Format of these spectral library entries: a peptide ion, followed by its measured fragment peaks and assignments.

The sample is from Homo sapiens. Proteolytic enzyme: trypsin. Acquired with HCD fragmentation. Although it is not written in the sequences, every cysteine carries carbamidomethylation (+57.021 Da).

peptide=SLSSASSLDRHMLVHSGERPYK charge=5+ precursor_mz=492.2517
171.023 ... 3
173.128 ... 100 = a2
175.071 ... 12 = int(SS)
201.123 ... 21 = b2
221.128 ... 4
228.098 ... 9
315.203 ... 17
374.117 ... 4
407.229 ... 3 = y3
414.196 ... 3
414.271 ... 4
418.715 ... 4 = y7++
423.201 ... 4
465.214 ... 16
470.736 ... 4
478.240 ... 7 = y8-H2O++
487.246 ... 20 = y8++
506.261 ... 5
532.921 ... 5
536.781 ... 5 = y9++
537.286 ... 8 = y13+++
539.026 ... 3
549.770 ... 4
555.792 ... 4
565.286 ... 5
593.313 ... 4
594.253 ... 10
613.322 ... 3 = y15+++
628.645 ... 3
642.337 ... 7 = y16+++
642.666 ... 13 = y16+++ isotope
652.325 ... 4
656.394 ... 4
658.838 ... 3 = y11++
665.339 ... 7
671.344 ... 28 = y17+++
689.018 ... 7
692.307 ... 4
695.022 ... 35 = y18+++
708.333 ... 8
712.355 ... 3
718.033 ... 5
718.361 ... 8 = y12-H2O++
724.031 ... 9 = y19+++
724.368 ... 15 = y19+++ isotope
749.395 ... 16 = y6
753.380 ... 4
760.329 ... 3
767.382 ... 4
805.926 ... 3
819.409 ... 3
836.426 ... 47 = y7
839.388 ... 5
845.392 ... 3
940.469 ... 3
952.506 ... 3
955.475 ... 4 = y8-H2O
973.486 ... 24 = y8
1011.520 ... 7
1039.532 ... 8
1072.554 ... 7 = y9
1082.577 ... 4
1110.574 ... 9
1197.609 ... 3
Certainty: 0.99

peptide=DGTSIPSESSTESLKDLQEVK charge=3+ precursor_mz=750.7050
114.157 ... 1
120.081 ... 1
129.102 ... 3 = y1-H2O
130.086 ... 3 = y1-NH3
147.113 ... 3 = y1
166.593 ... 2
171.077 ... 4
172.920 ... 2
173.128 ... 2 = int(SI-CO)
175.119 ... 2
185.092 ... 3 = int(PS)
201.124 ... 3 = int(SI)
204.532 ... 2
210.088 ... 2
225.627 ... 2
225.803 ... 2
226.118 ... 2
228.097 ... 4
232.060 ... 2
232.792 ... 2
235.554 ... 2
246.107 ... 2 = a3
246.180 ... 2 = y2
256.091 ... 3 = b3-H2O
274.102 ... 4 = b3
296.125 ... 3 = int(PSE-H2O)
299.099 ... 3
314.133 ... 4 = int(PSE)
325.114 ... 31
343.126 ... 22 = b4-H2O
361.135 ... 4 = b4
371.195 ... 2
410.202 ... 5
428.215 ... 5
438.197 ... 12
446.225 ... 4
452.485 ... 2
456.208 ... 15 = b5-H2O
521.456 ... 2
592.969 ... 3
605.229 ... 3
616.367 ... 5 = y5
651.285 ... 23
718.309 ... 4
731.390 ... 3 = y6
732.395 ... 8 = y13++
840.405 ... 9 = y15++
840.918 ... 9
859.472 ... 4 = y7
879.942 ... 15 = y16-H2O++
888.947 ... 100 = y16++
945.484 ... 4 = y17++
1108.007 ... 3
1161.530 ... 4
1628.389 ... 3
1814.446 ... 4
Certainty: 0.99

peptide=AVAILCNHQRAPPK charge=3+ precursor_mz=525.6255
110.072 ... 6 = imm. H
129.102 ... 9 = y1-H2O
130.087 ... 6 = y1-NH3
133.044 ... 4 = imm. C(cam)
136.076 ... 5
143.118 ... 77 = a2
145.061 ... 3
147.113 ... 8 = y1
157.134 ... 13 = int(AI-CO)
159.113 ... 4
171.113 ... 37 = b2
185.128 ... 8 = int(AI)
187.144 ... 23
213.124 ... 4
215.140 ... 4
240.134 ... 6
242.150 ... 16 = b3
244.166 ... 10 = y2
298.212 ... 2 = int(AIL)
323.208 ... 4 = y3-H2O
341.218 ... 40 = y3
400.268 ... 4
412.256 ... 5 = y4
417.240 ... 2 = y7++
434.224 ... 4
497.259 ... 7
511.945 ... 5
520.938 ... 5
532.774 ... 4
545.772 ... 5
546.769 ... 6
553.297 ... 14
554.278 ... 17 = y9++
568.357 ... 7 = y5
581.303 ... 6
592.280 ... 2
593.293 ... 2
598.083 ... 3
601.810 ... 5
602.308 ... 7 = y10-NH3++
610.818 ... 51 = y10++
634.098 ... 2
639.339 ... 2
650.335 ... 5
651.344 ... 6
658.856 ... 4
660.346 ... 23
667.363 ... 26 = y11++
694.368 ... 21 = y12-NH3++
696.415 ... 10 = y6
702.880 ... 100 = y12++
716.884 ... 10
726.255 ... 2
752.416 ... 4 = y13++
768.426 ... 2
833.472 ... 9 = y7
837.415 ... 2
880.424 ... 3
947.514 ... 9 = y8
993.512 ... 8
1036.551 ... 7
1064.540 ... 18
1107.545 ... 10 = y9
1220.633 ... 6 = y10
Certainty: 0.99